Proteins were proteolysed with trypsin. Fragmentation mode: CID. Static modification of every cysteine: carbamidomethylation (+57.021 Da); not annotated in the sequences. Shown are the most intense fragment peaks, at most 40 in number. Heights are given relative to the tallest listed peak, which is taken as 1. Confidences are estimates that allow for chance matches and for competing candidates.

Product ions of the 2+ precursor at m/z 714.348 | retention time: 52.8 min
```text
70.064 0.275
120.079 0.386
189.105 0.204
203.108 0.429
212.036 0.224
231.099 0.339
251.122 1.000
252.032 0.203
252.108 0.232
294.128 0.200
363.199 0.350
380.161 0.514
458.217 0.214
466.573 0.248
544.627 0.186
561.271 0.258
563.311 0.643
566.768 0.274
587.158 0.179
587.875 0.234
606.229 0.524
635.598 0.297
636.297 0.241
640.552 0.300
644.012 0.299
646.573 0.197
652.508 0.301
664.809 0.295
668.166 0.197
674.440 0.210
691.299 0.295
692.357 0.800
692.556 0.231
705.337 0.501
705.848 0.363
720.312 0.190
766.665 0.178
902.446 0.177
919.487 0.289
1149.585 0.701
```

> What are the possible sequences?
#1 FMTENLETVSTR: high, 99%

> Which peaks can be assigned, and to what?
251.122 is a2, 692.357 is y6, 1149.585 is y10, 563.311 is y5, 606.229 is b5-NH3, 380.161 is b3, 705.337 is p-H2O^2+, 120.079 is F immonium, 363.199 is y3, 231.099 is int(TE), 919.487 is y8, 566.768 is y10-NH3^2+, 902.446 is y8-NH3